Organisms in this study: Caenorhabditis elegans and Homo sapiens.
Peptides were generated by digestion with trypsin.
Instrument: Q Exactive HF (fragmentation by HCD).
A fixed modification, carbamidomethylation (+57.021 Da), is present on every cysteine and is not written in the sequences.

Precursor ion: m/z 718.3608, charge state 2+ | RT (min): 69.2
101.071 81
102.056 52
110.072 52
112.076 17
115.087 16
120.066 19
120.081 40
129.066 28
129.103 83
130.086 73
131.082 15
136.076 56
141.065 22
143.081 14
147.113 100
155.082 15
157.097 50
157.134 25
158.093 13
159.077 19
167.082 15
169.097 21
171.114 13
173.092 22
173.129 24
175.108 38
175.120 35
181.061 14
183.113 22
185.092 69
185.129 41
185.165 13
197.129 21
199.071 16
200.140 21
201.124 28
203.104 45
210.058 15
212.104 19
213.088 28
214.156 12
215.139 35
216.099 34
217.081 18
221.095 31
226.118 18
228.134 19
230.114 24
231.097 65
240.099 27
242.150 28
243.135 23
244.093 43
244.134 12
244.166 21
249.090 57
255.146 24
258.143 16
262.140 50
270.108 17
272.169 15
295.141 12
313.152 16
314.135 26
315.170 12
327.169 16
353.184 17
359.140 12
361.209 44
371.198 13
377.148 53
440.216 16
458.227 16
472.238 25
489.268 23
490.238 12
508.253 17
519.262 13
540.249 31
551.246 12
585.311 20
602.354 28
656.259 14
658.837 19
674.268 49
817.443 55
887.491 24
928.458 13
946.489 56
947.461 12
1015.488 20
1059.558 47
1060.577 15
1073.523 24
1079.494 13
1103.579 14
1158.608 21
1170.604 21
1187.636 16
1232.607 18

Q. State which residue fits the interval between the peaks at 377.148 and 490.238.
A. The two peaks differ by 113.090; this matches leucine or isoleucine (L/I), residue mass 113.084.

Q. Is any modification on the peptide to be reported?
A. The answer is yes: oxidation on M1.

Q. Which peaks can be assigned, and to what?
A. 101.071: imm. Q, 102.056: imm. E, 129.103: y1-H2O, 130.086: y1-NH3, 147.113: y1, 185.092: b2-CH4SO, 221.095: a2, 244.134: y2-H2O, 249.090: b2, 262.140: y2, 313.152: b3-CH4SO, 359.140: b3-H2O, 361.209: y3, 377.148: b3, 458.227: int(QLES), 472.238: y4-NH3, 489.268: y4, 490.238: b4, 585.311: y10-H2O^2+, 602.354: y5, 817.443: y7, 928.458: y8-H2O, 946.489: y8, 947.461: b8, 1059.558: y9, 1170.604: y10-NH3, 1187.636: y10

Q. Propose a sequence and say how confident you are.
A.
1. M[Oxidation]TQLESQLQVDK (confidence 99%)

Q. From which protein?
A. Nucleoporin Nup54 alpha-helical domain-containing protein (npp-1, Q9U3B9, Caenorhabditis elegans), residues 410 to 421.

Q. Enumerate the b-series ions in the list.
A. b2, b3, b4 and b8.

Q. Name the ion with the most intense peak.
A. m/z 147.113 is y1: the last residue (K), charge 1+.

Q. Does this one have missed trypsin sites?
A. Zero.